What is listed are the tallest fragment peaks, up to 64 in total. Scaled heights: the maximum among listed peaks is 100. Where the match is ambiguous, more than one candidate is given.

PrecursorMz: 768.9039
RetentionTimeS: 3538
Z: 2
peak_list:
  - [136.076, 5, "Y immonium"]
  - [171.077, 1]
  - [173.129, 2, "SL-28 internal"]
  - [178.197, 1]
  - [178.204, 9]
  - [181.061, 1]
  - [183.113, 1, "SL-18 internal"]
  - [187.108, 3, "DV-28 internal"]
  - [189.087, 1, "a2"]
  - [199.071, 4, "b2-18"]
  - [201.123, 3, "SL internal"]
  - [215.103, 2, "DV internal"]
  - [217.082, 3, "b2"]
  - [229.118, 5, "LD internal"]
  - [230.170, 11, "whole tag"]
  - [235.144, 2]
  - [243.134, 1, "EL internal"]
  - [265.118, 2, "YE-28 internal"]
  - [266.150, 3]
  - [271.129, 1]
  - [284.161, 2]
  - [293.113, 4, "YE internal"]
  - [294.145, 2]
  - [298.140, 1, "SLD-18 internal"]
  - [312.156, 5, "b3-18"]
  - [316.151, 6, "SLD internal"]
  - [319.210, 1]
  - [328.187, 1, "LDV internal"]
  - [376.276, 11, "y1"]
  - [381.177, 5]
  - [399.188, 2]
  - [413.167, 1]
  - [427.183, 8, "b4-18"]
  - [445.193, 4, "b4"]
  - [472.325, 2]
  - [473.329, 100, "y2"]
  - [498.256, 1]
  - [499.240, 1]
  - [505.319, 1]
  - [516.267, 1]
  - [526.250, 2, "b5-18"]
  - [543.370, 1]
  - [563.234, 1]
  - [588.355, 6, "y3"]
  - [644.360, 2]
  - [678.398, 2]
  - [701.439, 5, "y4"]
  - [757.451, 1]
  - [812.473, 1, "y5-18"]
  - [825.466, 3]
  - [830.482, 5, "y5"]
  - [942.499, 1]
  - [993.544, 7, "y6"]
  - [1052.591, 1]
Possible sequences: {"ESLDVYELDPK[+229.1629]": "confident"}
Formula: C66[13C]4H110N13[15N]O24 | Error: +0.7 ppm | Matched intensity: 80% | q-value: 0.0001 | Protein: Acid ceramidase (Asah1, Q9WV54) | Protein positions: 299-309 | Protein's organism: Mus musculus

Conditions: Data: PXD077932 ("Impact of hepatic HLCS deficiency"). The sample was prepared from Mus musculus. The enzyme used for digestion was trypsin. Instrument = Orbitrap Fusion Lumos; fragmentation = HCD.